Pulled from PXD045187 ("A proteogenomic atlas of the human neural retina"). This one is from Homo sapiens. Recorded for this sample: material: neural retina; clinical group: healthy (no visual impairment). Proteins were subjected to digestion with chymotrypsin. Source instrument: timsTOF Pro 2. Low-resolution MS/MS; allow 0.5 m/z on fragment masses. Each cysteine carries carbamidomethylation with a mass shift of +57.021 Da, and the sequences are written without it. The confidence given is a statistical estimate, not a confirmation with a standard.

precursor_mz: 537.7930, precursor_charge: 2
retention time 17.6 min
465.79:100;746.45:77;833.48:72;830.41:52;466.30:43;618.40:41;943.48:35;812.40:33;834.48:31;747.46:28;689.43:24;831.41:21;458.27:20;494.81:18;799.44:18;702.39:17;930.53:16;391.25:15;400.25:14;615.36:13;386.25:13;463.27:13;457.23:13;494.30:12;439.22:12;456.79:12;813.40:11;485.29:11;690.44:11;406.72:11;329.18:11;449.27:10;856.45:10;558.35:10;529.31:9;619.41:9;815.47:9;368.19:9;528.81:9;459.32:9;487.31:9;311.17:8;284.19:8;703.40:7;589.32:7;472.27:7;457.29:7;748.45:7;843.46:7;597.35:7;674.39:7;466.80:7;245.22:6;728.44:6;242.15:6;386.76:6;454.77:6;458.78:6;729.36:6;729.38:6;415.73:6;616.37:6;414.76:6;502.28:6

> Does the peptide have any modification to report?
None.

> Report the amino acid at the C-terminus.
Residue: leucine or isoleucine (L/I).

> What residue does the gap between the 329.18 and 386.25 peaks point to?
Observed difference: 57.07. Matching residue: glycine (G). Residue mass: 57.02.

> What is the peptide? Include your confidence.
  SGPSGAGKSTLL - 0.99

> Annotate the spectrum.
[(245.22, "y(2)"), (618.40, "y(6)"), (689.43, "y(7)"), (746.45, "y(8)"), (833.48, "y(9)"), (930.53, "y(10)"), (465.79, "y(10)^2"), (494.30, "y(11)^2"), (242.15, "b(3)"), (329.18, "b(4)"), (386.25, "b(5)"), (457.23, "b(6)"), (830.41, "b(10)"), (415.73, "b(10)^2"), (943.48, "b(11)"), (472.27, "b(11)^2"), (728.44, "y(8)-H2O"), (815.47, "y(9)-H2O"), (311.17, "b(4)-H2O"), (368.19, "b(5)-H2O"), (439.22, "b(6)-H2O"), (812.40, "b(10)-H2O"), (528.81, "parent-H2O^2"), (619.41, "y(6)+i"), (690.44, "y(7)+i"), (747.46, "y(8)+i"), (831.41, "b(10)+i"), (834.48, "y(9)+i")]

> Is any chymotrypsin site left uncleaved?
n = 1; after L11.

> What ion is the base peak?
It is y(10)^2 at m/z 465.79: the last 10 residues (PSGAGKSTLL), charge 2+.

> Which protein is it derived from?
Guanylate kinase (GUK1, Q16774), residues 10 to 21.

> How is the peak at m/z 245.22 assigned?
The ion y(2) accounts for m/z 245.22: the last 2 residues (LL), charge 1+.